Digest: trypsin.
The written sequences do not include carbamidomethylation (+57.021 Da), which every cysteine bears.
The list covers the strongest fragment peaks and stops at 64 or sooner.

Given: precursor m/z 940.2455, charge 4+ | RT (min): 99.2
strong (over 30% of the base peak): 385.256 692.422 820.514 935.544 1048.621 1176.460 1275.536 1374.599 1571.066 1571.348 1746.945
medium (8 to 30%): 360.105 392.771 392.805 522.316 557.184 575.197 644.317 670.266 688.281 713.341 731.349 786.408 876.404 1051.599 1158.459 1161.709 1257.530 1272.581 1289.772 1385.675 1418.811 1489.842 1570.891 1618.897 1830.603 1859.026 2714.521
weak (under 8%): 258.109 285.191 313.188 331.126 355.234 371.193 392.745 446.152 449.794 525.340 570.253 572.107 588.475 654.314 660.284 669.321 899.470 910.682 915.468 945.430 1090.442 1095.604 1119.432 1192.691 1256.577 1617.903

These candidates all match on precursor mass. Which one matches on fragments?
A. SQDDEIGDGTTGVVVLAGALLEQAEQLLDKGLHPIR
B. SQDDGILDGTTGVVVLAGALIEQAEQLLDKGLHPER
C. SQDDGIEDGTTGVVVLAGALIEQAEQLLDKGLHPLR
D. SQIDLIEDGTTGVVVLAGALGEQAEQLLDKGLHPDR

A, which is SQDDEIGDGTTGVVVLAGALLEQAEQLLDKGLHPIR. Matches among the b and y ions: 21 for A, 2 for B, 19 for C and 0 for D.

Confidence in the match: almost certain
What each peak is:
internal EQ 258.11
internal LAGA 313.19
b3 331.13
internal QLL 355.23
internal DDE 360.11
internal LEQ 371.19
y3 385.26
b4 446.15
y4 522.32
b5-H2O 557.18
b5 575.20
a6 660.28
b6-H2O 670.27
b6 688.28
y6 692.42
y7 820.51
y8 935.54
y9 1048.62
b11 1119.43
b12-H2O 1158.46
y10 1161.71
b12 1176.46
y22^2+ 1192.69
b13-H2O 1257.53
b13 1275.54
y11 1289.77
b14 1374.60
y12 1418.81
y13 1489.84
y14 1617.90
y15 1746.95